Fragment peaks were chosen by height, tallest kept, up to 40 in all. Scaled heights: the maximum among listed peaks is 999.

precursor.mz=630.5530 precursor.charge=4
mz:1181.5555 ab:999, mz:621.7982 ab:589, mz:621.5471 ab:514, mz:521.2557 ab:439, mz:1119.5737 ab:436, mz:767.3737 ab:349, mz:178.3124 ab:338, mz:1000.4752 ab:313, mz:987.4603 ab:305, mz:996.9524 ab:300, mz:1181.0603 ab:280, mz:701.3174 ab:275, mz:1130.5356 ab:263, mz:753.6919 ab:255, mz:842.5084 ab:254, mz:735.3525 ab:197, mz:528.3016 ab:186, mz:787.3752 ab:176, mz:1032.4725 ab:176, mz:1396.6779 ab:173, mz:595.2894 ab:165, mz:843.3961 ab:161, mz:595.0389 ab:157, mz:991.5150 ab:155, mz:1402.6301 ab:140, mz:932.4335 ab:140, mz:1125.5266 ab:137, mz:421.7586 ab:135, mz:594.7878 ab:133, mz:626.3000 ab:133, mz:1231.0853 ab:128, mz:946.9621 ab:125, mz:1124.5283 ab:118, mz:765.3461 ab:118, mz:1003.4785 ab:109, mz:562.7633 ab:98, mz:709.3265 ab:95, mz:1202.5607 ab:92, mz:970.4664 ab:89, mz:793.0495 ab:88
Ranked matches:
* (ac)-TTASTSQVRQNYHQDSEAAINR - 99%
Molecular formula: C102H163N35O40
Mass error: +1.3 ppm
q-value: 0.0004
Protein: Ferritin heavy chain (FTH1, P02794)
Location: 2-23
Species: Homo sapiens
Order not fixed by the main ion series: S4-T5, S6-V8, N11-Y12, Q14-S16, A19-N21
Peak annotations:
521.2557  c5
528.3016  z5
562.7633  z10^2+
594.7878  y21^4+
595.0389  y21^4+ isotope
595.2894  y21^4+ 2nd isotope
626.3000  precursor-17^4+
701.3174  z12^2+
709.3265  y12^2+
735.3525  y19^3+
753.6919  z20^3+
765.3461  z13^2+
767.3737  c13^2+
787.3752  z21^3+
843.3961  z14^2+
932.4335  c16^2+
987.4603  z9
991.5150  c9
996.9524  c17^2+
1000.4752  z17^2+
1003.4785  y9
1032.4725  c18^2+
1119.5737  c10
1124.5283  z10
1125.5266  z10+1
1181.5555  c21^2+
1396.6779  c12
1402.6301  z12+1

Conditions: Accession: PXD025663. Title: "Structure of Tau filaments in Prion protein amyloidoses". The sample analysed here came from Homo sapiens. The digest was prepared with trypsin. Instrument: Orbitrap Fusion Lumos; fragmentation: EThcD.